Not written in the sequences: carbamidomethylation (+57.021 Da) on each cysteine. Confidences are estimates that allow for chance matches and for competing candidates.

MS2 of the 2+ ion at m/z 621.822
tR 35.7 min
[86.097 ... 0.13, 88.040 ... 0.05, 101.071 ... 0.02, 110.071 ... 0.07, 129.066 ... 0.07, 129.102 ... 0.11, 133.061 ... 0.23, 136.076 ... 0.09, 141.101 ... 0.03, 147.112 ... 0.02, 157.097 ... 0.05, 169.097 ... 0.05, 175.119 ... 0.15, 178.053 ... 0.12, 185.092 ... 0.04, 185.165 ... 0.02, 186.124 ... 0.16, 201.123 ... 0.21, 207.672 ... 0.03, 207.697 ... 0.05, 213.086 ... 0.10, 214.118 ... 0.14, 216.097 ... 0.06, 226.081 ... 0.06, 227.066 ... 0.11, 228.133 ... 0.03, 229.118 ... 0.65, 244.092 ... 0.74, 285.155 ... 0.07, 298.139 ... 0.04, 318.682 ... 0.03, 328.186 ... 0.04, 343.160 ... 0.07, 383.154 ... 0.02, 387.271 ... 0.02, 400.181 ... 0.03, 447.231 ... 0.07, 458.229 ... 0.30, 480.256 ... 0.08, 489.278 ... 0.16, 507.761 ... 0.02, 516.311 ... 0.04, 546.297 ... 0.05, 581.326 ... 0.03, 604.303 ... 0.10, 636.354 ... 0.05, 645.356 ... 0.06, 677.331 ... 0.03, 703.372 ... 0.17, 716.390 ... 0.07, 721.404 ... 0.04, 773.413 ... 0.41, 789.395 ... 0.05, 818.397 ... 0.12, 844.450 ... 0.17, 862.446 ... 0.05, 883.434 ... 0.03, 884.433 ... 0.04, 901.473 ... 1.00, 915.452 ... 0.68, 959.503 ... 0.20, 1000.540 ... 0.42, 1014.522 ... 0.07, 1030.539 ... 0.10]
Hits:
#1 VEVPDVDGSVAR, 0.99
Mods: none
Molecular formula: C52H87N15O20
Bonds covered: 7 of 11
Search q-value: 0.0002
Fragment ions: 175.119 -> y1 | 489.278 -> y5 | 604.303 -> y6 | 703.372 -> y7 | 818.397 -> y8 | 915.452 -> y9 | 458.229 -> y9++ | 1014.522 -> y10 | 507.761 -> y10++ | 229.118 -> b2 | 328.186 -> b3 | 201.123 -> a2 | 88.040 -> imm D
Another precursor seems to contribute: DQVGAGAEELVR (2+, m/z 622.32): 244.092 -> b2 | 343.160 -> b3 | 387.271 -> y3 | 400.181 -> b4 | 516.311 -> y4 | 645.356 -> y5 | 716.390 -> y6 | 773.413 -> y7 | 844.450 -> y8 | 901.473 -> y9 | 1000.540 -> y10

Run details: Taxonomy: Amycolatopsis mediterranei S699. Conditions of this sample: material: cells. Enzymatic digestion was performed using trypsin. Recorded on Q Exactive.